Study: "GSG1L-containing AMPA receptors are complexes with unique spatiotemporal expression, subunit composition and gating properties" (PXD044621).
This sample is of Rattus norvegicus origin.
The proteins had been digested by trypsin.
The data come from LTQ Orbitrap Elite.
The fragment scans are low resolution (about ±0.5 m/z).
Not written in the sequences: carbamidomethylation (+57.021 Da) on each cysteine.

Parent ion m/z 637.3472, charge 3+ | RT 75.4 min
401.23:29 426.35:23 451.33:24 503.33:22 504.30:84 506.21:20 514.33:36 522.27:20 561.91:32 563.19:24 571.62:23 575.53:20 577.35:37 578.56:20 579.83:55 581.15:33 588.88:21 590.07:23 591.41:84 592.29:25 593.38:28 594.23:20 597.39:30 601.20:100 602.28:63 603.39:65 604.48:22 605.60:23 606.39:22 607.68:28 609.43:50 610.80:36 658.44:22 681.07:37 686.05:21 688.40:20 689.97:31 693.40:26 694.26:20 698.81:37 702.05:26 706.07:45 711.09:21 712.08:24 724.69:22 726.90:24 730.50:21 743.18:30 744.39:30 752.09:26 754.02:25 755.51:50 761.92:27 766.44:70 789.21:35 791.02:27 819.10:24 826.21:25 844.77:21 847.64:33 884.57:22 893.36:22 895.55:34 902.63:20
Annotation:
ion	m/z
y4	504.30
y5 +V	603.39
y6 +Y	766.44
y7 +E	895.55
y12++	698.81
y14++ +AL	791.02
y15++ +L	847.64
b4	401.23
b5 +L	514.33
b9	902.63
b9-H2O	884.57
b8 or y13++	755.51
y5 isotope	604.48
Candidate peptides:
1. DTLALGALFLEYVDLTR 0.99
Chemical formula: C88H140N20O27 | Theoretical neutral mass: 1909.0197 Da | Precursor mass error: +0.0 ppm | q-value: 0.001 | Organism: Rattus norvegicus | Precursor neutral mass: 1909.020 Da